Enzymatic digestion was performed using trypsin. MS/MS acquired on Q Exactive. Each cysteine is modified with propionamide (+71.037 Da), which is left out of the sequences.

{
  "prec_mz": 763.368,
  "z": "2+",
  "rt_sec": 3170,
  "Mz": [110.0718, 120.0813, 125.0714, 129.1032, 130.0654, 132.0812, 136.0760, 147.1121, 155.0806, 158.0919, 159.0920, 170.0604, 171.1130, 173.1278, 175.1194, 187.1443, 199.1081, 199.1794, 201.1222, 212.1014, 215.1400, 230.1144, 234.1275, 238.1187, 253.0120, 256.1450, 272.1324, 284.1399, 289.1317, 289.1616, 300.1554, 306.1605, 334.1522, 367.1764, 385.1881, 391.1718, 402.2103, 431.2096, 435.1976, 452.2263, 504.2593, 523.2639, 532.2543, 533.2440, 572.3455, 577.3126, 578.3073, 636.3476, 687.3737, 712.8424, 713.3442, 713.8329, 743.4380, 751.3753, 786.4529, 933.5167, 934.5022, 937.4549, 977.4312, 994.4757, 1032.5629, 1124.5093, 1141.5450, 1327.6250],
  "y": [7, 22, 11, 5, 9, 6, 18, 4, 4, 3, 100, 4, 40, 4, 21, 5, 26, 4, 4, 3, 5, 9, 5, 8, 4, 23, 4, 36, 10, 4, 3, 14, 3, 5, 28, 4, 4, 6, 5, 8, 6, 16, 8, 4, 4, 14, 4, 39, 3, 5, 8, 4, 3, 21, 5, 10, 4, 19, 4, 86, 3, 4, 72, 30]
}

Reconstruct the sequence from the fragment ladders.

Neutral mass 1524.721 Da (precursor m/z 763.368, 2+).

Beginning at water plus a proton (19.018), read the y ions from the C-terminus:
y1 175.1194: +156.1016 = R
y2 289.1616: +114.0422 = N
y3 452.2263: +163.0647 = Y
y4 523.2639: +71.0376 = A
y5 636.3476: +113.0837 = L/I
y6 751.3753: +115.0277 = D
y7 937.4549: +186.0796 = W
y8 994.4757: +57.0208 = G
y9 1141.5450: +147.0693 = F
y10 1327.6250: +186.0800 = W
Gap between the last y ion and the whole peptide (MH+): 198.10 = a mass that would fit P + T

b ions, from the N-terminus, starting at a proton (1.007):
b2 199.1081: +198.1008 = a mass that would fit P + T
b3 385.1881: +186.0800 = W
b4 532.2543: +147.0662 = F

Partial sequence: [198.1008]WFGWDLAYNR. I and L are not distinguished.

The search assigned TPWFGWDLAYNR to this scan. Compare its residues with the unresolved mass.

198.1008 = TP (calculated 198.100)
Peptide mass: 1524.715 Da (calculated).

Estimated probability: 99%
Explained peaks: {"y(1)": 175.12, "y(2)": 289.16, "y(3)": 452.23, "y(4)": 523.26, "y(5)": 636.35, "y(6)": 751.38, "y(7)": 937.45, "y(8)": 994.48, "y(9)": 1141.55, "y(10)": 1327.63, "y(11)^2": 712.84, "b(2)": 199.11, "b(3)": 385.19, "b(4)": 532.25, "y(1)-NH3": 158.09, "y(2)-NH3": 272.13, "y(3)-NH3": 435.20, "y(9)-NH3": 1124.51, "b(3)-H2O": 367.18, "a(2)": 171.11, "a(4)": 504.26, "PW-CO internal": 256.15, "PW internal": 284.14, "DLA internal": 300.16, "PWF internal": 431.21, "immonium F": 120.08, "immonium Y": 136.08, "immonium W": 159.09}